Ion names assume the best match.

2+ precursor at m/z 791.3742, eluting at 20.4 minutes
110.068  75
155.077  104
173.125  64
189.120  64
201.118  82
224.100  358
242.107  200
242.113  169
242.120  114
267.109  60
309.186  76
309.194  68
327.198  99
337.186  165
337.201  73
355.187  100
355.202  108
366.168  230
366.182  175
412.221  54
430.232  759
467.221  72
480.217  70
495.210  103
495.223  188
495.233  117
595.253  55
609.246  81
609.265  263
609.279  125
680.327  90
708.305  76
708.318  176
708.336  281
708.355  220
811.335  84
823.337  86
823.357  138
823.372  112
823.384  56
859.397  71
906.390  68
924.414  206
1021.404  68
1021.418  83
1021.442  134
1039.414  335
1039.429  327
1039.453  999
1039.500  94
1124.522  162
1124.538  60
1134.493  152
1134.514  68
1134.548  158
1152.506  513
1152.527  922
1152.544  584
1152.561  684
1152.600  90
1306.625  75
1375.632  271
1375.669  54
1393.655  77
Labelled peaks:
189.120 y2 +LG
430.232 y5 +PGS
366.182 b3 +DIH
495.223 b4 +E
609.265 b5 +N
708.336 b6 +V
823.357 b7 +D
924.414 b8 +T
1039.429 b9 +D
1152.527 b10 +L
1306.625 b12 +PG
1393.655 b13 +S
412.221 y5-H2O
906.390 b8-H2O
1021.418 b9-H2O
1134.514 b10-H2O
1375.632 b13-H2O
201.118 a2
467.221 a4
1124.522 a10
224.100 int. PGS-H2O
242.113 int. PGS
355.202 int. LPGS
480.217 int. HENV
Likeliest peptide: DIHENVDTDLPGSLG
Confidence: 99%
Matched intensity: 43%
Cleavages seen: 10 of 14
Protein match: Jupiter microtubule associated homolog 1 (JPT1, Q9UK76)
Species: Homo sapiens
Observed mass: 1580.734 Da
Residues whose order the peaks leave open: D1-H3, P11-G12, L14-G15

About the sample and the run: The origin of the sample is Homo sapiens. Enzyme field: none; sample not digested. Tandem mass spectra were obtained on TripleTOF 5600.